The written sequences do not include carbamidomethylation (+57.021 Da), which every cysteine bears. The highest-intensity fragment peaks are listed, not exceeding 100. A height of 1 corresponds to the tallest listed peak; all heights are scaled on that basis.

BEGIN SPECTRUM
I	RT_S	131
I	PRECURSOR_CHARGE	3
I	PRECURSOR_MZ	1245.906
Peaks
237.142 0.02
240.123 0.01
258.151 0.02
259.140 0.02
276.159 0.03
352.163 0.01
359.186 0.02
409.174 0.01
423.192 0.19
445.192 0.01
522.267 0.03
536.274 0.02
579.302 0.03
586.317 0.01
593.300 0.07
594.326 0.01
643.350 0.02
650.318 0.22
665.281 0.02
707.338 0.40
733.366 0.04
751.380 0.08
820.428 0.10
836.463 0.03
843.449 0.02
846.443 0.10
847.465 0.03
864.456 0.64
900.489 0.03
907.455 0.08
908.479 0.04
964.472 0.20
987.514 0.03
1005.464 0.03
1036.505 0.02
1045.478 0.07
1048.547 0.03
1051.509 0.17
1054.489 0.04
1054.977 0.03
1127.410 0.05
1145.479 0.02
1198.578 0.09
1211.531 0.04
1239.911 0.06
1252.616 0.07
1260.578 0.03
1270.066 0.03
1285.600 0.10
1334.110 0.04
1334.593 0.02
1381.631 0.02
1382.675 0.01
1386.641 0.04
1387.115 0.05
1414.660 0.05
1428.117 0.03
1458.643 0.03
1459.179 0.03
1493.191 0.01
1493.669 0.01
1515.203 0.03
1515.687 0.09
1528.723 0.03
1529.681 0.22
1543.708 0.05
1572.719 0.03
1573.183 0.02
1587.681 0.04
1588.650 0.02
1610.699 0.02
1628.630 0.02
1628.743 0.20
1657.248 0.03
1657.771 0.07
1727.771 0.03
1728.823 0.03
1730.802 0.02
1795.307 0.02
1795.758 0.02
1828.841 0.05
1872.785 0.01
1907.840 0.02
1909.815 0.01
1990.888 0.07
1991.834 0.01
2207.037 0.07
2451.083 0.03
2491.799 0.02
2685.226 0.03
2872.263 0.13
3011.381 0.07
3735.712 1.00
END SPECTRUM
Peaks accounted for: 276.16 y2 +EK | 1285.60 y11 | 1572.72 y13 +MR | 1730.80 y15 +TG | 1458.64 y27++ | 586.32 b5 | 733.37 b6 +F | 1610.70 b14 | 2451.08 b23 | 1795.31 b33++ | 1054.49 y20-H2O++ | 1493.19 y28-H2O++ | 1493.67 y28-NH3++ | 1657.25 b31-H2O++ | 1657.77 b31-NH3++ | 1239.91 prec-H2O+++ | 3735.71 prec
First choice: EETLIFSESACVQ[+0.9840]DAVPGATGMRIDAEDHTVEEK
Assignment confidence: very low, 30%
Other possibilities: something else, moderate, 70%

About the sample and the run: The sample: organism: Physcomitrella patens. Digestion of the proteins employed trypsin. MS used: TripleTOF 5600.